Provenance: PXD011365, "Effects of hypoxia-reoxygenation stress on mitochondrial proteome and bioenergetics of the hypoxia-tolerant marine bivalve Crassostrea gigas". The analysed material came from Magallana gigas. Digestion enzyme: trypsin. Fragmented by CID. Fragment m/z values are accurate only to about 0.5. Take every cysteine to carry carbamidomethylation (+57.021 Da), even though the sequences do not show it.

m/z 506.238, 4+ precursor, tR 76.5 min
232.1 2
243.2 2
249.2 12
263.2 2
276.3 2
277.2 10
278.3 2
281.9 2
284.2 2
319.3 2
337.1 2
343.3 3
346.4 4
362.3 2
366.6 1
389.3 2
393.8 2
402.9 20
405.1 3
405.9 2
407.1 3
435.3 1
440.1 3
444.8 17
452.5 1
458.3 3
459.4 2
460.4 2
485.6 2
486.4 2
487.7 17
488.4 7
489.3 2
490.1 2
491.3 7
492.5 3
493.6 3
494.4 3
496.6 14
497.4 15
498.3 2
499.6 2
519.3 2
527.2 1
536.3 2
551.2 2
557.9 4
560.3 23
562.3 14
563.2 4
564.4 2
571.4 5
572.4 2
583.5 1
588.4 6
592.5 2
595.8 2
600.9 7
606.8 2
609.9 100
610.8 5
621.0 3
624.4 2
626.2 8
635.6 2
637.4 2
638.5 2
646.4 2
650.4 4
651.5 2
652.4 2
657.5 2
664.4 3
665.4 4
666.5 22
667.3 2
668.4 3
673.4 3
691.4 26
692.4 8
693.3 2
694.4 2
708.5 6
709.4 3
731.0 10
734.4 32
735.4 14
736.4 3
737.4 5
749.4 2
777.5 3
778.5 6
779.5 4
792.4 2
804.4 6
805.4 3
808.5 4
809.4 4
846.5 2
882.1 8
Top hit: HMEEGKYDEVLEACALK [firm, 99%]
Modified residues: only the fixed ones
Elemental formula: C86H136N22O30S2
Protein match: ABC-type glutathione-S-conjugate transporter (CGI_10008106, K1PDM7)
Measured neutral mass: 2020.923 Da
Order taken from the database: H1-E9, C14-K17
Fragment matches: 402.9 = y7^2+, 444.8 = b11^3+, 487.7 = b12^3+ or b8-NH3^2+, 491.3 = y4, 560.3 = b9^2+, 562.3 = y5, 563.2 = y5 iso1, 609.9 = b10^2+, 666.5 = b11^2+, 691.4 = y6, 692.4 = y6 iso1, 731.0 = b12^2+